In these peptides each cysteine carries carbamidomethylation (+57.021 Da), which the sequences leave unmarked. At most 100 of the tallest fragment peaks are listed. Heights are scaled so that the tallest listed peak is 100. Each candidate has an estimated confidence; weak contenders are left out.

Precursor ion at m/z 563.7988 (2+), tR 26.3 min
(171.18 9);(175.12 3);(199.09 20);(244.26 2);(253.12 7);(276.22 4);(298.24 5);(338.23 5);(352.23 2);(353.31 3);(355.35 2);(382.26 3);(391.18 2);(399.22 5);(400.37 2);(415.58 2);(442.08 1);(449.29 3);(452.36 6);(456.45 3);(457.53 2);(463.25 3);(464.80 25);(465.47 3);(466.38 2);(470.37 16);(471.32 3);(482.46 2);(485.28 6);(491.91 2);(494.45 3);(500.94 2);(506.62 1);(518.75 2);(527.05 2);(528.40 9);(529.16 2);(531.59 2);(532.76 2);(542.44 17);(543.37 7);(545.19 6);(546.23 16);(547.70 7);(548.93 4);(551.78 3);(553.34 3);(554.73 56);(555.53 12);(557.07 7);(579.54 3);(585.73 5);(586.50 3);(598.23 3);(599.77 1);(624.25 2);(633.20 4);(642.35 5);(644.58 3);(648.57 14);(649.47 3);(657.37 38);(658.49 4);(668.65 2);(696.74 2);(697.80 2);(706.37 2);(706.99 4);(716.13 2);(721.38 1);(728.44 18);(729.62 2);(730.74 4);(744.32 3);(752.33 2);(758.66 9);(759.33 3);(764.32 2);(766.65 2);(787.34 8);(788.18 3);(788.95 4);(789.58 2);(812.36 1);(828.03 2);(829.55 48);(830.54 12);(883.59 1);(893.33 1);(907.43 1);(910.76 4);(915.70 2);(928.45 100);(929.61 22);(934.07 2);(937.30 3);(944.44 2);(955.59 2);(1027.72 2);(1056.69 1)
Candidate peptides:
1. VVVTADGFYR (prob. 99%)
Precursor error: +1.1 ppm | Explained intensity: 63% | Observed mass: 1125.583 Da | Order not fixed by the main ion series: none
Identified fragments: 171.18 -> a2, 175.12 -> y1, 199.09 -> b2, 298.24 -> b3, 338.23 -> y2, 399.22 -> b4, 452.36 -> b5-H2O, 464.80 -> y8²⁺, 470.37 -> b5, 471.32 -> b5 13C, 485.28 -> y3, 542.44 -> y4, 543.37 -> y4 13C, 554.73 -> parent-H2O²⁺, 642.35 -> b7, 657.37 -> y5, 658.49 -> y5 13C, 728.44 -> y6, 729.62 -> y6 13C, 789.58 -> b8, 829.55 -> y7, 830.54 -> y7 13C, 928.45 -> y8, 929.61 -> y8 13C

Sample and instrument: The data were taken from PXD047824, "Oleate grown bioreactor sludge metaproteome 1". Peptides were produced with trypsin as the protease. Fragmentation method: CID. Fragment masses are of low resolution, good to about 0.5 m/z.